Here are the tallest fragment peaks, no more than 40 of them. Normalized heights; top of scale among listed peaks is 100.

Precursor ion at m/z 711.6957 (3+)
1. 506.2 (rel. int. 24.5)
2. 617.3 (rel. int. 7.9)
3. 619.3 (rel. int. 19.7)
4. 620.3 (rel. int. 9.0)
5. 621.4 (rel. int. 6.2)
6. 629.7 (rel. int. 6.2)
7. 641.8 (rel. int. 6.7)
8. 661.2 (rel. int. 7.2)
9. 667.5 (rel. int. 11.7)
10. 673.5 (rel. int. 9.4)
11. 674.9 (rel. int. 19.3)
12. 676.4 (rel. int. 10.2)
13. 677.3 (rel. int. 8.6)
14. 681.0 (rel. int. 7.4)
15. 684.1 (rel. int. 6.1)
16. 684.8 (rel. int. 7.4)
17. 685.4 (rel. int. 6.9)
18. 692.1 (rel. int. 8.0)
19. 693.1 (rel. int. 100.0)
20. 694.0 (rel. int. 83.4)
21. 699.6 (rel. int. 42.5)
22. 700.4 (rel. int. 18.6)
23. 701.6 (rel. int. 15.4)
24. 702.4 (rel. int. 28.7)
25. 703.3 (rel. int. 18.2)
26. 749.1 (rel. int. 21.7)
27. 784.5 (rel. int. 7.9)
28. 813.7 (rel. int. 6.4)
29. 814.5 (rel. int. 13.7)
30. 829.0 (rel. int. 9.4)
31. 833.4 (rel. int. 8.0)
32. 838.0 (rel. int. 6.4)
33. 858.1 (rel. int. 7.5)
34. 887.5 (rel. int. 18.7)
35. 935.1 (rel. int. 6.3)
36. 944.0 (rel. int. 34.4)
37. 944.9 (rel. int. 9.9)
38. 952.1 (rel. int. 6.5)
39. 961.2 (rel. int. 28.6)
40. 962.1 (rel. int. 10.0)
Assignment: VLTTEEVDHYLTIISERD
Estimated probability: 99%
Mods: none | Formula: C93H149N23O34 | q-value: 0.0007 | From protein: Proteasome subunit alpha type (CHLRE_17g705400v5, A8IRE2) | Residues: 232-249 | Stretches of unproven order: V1-L2, T3-E6, V7-D8, H9-L11, T12-I13, E16-D18
Labelled peaks: y16++ 961.2, y4 506.2, b13-H2O++ 749.1, y5 619.3, b8 887.5, b14++ 814.5, b6 673.5, y5 isotope 620.3, y7 833.4, b15++ 858.1, b11-H2O++ 641.8, y16-H2O++ 952.1

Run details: Source species: Chlamydomonas reinhardtii. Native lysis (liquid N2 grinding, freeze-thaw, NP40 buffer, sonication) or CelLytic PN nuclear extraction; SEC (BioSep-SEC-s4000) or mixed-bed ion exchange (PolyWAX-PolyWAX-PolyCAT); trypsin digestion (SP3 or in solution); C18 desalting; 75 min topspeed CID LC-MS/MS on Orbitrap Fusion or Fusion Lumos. Proteins were cut into peptides with trypsin. Fragments were measured at unit resolution, so match them within 0.5 m/z.